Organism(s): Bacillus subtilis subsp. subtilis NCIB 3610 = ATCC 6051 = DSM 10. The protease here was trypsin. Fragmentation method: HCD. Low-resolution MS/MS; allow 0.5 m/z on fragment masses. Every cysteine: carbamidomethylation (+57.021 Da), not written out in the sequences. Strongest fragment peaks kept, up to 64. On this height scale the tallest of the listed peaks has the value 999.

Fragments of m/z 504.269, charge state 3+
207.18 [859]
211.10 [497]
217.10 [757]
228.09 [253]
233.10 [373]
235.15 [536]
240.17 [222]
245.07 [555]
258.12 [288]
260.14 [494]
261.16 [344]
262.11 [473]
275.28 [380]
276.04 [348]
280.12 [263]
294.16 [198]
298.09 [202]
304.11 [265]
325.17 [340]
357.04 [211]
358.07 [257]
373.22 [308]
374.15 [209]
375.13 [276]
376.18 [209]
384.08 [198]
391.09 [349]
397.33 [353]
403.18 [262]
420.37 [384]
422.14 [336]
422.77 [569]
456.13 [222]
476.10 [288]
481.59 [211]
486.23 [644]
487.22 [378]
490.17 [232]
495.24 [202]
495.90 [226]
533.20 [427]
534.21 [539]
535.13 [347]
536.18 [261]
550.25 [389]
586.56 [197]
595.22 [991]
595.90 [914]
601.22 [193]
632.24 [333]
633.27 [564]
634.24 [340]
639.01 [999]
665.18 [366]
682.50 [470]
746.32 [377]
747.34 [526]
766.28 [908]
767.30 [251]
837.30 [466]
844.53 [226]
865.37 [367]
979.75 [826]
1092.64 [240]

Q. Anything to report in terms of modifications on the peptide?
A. No modifications to list.

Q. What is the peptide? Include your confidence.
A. FSSPLNVTDFQKK (confident, 99%)

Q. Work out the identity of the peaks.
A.
  207.18 a2
  235.15 b2
  258.12 y2-NH3
  275.28 y2
  294.16 a3
  304.11 b3-H2O
  373.22 b7²⁺
  384.08 y6²⁺
  403.18 y3
  481.59 b9²⁺ or y8-H2O²⁺
  490.17 y8²⁺
  550.25 y4
  586.56 y10-H2O²⁺
  595.22 y10²⁺
  639.01 y11²⁺
  665.18 y5
  682.50 y12²⁺
  766.28 y6
  767.30 y6+i
  865.37 y7
  979.75 y8
  1092.64 y9

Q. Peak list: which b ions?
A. b2 and b7.

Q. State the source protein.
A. Histidinol dehydrogenase (hisD, O34651), residues 372 to 384.

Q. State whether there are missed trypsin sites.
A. It contains 1, located after K12.